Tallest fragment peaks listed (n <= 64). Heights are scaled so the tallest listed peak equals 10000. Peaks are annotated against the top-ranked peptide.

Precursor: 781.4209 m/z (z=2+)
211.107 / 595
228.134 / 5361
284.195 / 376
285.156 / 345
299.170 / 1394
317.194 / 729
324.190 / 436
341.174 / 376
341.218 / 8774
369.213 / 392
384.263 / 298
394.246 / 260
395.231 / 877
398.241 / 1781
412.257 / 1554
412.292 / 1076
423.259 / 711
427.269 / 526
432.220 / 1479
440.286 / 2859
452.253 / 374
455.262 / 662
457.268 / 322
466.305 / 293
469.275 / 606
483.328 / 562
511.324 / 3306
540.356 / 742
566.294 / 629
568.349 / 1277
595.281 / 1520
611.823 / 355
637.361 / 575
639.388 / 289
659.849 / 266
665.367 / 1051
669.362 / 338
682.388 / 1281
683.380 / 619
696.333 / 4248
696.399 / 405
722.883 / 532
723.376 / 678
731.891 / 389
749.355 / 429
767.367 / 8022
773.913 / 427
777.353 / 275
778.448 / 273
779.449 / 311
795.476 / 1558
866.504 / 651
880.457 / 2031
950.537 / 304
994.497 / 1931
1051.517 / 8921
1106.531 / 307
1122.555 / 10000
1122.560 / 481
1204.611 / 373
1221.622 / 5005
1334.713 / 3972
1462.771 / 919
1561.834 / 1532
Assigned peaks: b2-NH3 (211.11), b2 (228.13), internal-IVA (284.20), internal-GNI (285.16), internal-NIA (299.17), y3 (317.19), b3-NH3 (324.19), b3 (341.22), internal-QIVA (412.26), a4 (412.29), b4-NH3 (423.26), y4 (432.22), b4 (440.29), a5 (483.33), b5 (511.32), b6 (568.35), y5 (595.28), b7-NH3 (665.37), b7 (682.39), y6 (696.33), y14-H2O++ (722.88), y14-NH3++ (723.38), y14++ (731.89), y7-H2O (749.36), y7 (767.37), b8-NH3 (778.45), b8 (795.48), b9 (866.50), y8 (880.46), b10-NH3 (950.54), y9 (994.50), y10 (1051.52), y11 (1122.56), y12-NH3 (1204.61), y12 (1221.62), y13 (1334.71), y14 (1462.77), parent (1561.83)
Peptide matches: {"VQIVAGNIATYDAAR": "99%"}
Chemical formula: C68H112N20O22
Calculated mass: 1560.8260 Da
Precursor mass error: +0.8 ppm
Matched intensity: 87%
Bond coverage: 12 of 14
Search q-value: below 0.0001
Source protein: Inosine-5'-monophosphate dehydrogenase (guaB, A0A0H3C768)
Taxon: Caulobacter vibrioides
Stretches of unproven order: A13-R15

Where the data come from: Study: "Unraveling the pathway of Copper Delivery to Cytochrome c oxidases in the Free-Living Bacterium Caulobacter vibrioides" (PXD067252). Derived from Caulobacter vibrioides NA1000. Sample conditions: strain: NA1000; material: whole cells. Proteins were cut into peptides with trypsin. Spectrometer: timsTOF Pro.